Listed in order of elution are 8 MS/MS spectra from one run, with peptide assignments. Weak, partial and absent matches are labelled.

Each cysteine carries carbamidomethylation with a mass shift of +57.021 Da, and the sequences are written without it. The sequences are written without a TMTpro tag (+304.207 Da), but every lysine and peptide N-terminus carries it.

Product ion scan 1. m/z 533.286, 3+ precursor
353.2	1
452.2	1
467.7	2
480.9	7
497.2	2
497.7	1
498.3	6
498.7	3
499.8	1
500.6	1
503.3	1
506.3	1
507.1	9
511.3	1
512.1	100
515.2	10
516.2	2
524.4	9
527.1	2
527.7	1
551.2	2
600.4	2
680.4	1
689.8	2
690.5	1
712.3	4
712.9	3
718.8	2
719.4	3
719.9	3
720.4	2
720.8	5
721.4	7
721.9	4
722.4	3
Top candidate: none found
Measured neutral mass: 1596.836 Da

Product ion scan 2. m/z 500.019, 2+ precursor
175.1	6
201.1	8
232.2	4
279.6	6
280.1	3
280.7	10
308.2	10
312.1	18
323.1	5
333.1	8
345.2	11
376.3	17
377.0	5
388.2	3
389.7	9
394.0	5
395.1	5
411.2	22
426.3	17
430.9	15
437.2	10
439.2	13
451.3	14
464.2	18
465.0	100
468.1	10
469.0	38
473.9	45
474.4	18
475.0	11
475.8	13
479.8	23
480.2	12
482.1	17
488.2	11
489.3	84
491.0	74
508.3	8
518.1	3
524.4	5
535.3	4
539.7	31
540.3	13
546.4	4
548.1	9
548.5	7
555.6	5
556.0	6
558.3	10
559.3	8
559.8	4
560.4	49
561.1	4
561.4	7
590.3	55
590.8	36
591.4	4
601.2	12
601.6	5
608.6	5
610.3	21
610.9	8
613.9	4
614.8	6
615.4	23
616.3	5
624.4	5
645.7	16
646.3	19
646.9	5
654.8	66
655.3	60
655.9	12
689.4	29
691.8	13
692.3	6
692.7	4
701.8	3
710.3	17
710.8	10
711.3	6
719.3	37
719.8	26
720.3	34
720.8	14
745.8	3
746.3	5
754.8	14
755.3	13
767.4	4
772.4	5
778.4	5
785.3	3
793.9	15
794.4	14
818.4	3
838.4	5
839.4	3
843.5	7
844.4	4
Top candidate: unassigned
Measured neutral mass: 998.023 Da

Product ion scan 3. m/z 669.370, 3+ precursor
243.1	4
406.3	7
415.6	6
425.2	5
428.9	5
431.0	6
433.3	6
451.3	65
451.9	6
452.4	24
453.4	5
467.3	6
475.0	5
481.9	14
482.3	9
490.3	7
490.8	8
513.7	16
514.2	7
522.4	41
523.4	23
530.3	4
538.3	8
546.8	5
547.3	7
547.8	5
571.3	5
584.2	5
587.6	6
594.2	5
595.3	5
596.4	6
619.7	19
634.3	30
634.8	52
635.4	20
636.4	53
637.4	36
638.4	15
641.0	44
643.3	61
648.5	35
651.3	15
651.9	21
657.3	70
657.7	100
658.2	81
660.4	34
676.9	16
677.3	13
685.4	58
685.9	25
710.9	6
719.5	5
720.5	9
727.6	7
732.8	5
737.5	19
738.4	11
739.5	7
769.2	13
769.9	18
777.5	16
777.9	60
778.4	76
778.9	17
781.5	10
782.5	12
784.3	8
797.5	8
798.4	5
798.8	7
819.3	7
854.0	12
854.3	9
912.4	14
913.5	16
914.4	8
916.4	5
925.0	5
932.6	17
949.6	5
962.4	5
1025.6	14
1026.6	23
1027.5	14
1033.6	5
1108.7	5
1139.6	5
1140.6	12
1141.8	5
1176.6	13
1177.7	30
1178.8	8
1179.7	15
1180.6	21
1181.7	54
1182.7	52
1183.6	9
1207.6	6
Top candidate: unassigned
Measured neutral mass: 2005.088 Da

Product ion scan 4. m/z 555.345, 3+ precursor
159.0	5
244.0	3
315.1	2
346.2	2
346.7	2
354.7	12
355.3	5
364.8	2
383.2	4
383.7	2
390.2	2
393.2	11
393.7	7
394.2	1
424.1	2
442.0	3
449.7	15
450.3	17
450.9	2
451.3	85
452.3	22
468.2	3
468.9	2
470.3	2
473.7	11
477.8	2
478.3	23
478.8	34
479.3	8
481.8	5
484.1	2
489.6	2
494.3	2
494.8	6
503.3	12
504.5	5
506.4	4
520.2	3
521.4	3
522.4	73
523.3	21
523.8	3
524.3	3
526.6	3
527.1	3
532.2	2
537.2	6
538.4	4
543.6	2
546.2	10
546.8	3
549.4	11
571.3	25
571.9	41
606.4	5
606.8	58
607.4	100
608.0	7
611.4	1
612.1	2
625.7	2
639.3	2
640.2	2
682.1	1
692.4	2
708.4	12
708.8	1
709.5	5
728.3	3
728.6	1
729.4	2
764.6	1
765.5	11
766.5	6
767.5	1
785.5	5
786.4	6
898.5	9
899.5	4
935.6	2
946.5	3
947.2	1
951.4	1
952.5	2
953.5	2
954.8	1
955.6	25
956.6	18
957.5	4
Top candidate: unassigned
Measured neutral mass: 1663.013 Da

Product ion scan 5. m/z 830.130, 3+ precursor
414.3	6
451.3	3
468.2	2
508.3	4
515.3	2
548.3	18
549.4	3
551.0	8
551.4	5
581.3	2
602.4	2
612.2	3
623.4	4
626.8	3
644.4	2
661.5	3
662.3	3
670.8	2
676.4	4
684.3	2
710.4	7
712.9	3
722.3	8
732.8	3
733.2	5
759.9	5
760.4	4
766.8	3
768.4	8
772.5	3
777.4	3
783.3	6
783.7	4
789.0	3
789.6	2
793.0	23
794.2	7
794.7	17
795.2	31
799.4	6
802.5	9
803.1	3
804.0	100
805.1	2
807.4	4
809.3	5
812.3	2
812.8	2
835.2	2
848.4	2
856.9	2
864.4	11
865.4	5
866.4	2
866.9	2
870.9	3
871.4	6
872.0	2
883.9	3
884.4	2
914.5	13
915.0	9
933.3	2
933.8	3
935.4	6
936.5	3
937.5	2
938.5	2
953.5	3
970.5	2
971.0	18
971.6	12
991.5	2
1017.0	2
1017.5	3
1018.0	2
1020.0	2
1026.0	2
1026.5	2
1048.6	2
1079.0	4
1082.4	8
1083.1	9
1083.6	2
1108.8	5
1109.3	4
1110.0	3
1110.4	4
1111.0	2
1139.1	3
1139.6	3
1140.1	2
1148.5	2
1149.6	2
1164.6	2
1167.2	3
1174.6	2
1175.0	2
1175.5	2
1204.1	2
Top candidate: not identified
Measured neutral mass: 2487.368 Da

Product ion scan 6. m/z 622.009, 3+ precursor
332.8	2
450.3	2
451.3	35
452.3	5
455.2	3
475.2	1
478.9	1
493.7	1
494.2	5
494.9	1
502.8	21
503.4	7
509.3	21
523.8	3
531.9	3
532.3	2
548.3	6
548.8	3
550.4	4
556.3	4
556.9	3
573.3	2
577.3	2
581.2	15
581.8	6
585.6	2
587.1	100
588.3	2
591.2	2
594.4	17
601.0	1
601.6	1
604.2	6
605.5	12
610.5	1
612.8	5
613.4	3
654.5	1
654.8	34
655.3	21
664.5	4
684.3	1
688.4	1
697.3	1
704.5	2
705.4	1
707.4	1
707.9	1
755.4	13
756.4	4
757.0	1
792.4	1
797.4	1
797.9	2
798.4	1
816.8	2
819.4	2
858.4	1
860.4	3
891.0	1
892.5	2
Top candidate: unknown
Measured neutral mass: 1863.005 Da

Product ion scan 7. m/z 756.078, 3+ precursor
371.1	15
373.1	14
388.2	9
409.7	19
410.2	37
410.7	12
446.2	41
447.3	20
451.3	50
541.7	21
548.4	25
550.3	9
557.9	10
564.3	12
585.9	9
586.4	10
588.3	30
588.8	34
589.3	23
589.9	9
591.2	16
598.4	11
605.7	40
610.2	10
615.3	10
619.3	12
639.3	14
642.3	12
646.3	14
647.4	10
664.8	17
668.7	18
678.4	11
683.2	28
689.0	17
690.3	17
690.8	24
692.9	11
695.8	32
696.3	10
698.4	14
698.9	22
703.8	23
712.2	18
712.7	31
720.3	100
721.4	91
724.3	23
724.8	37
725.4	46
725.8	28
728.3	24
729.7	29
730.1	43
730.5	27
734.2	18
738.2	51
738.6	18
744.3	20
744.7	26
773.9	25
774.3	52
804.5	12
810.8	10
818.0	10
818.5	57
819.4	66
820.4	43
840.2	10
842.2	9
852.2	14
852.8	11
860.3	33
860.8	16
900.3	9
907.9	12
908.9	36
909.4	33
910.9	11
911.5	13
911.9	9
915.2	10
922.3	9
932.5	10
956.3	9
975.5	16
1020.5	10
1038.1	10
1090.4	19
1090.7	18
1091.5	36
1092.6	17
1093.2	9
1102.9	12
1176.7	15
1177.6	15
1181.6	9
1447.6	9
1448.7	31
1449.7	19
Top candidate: unassigned
Measured neutral mass: 2265.212 Da

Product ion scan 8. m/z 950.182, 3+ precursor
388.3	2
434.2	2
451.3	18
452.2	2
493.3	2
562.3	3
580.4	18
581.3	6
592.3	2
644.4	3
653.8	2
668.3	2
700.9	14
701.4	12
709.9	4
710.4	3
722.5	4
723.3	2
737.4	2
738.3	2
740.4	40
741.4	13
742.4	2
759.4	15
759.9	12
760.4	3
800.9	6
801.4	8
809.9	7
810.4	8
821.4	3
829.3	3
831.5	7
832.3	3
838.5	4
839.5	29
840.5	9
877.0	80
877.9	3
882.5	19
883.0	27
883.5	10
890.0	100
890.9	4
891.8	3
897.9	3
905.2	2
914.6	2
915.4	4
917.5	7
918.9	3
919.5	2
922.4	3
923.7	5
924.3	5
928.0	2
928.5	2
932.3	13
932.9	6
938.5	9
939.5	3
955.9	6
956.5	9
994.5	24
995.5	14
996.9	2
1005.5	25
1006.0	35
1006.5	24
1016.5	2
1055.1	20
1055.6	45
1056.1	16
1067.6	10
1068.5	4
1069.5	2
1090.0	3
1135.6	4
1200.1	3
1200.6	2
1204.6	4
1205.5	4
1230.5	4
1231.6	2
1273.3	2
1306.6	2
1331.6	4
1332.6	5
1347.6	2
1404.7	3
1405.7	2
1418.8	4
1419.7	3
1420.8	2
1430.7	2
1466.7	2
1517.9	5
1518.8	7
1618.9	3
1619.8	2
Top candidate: no peptide assigned
Measured neutral mass: 2847.524 Da

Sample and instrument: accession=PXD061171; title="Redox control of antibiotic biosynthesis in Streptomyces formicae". Species: Streptomyces formicae. Experimental condition: material: whole-cell biomass; medium: SFM agar; time: 5 days growth. Digestion: trypsin. Acquired on Orbitrap Eclipse with CID. The fragment scans are low resolution (about ±0.5 m/z).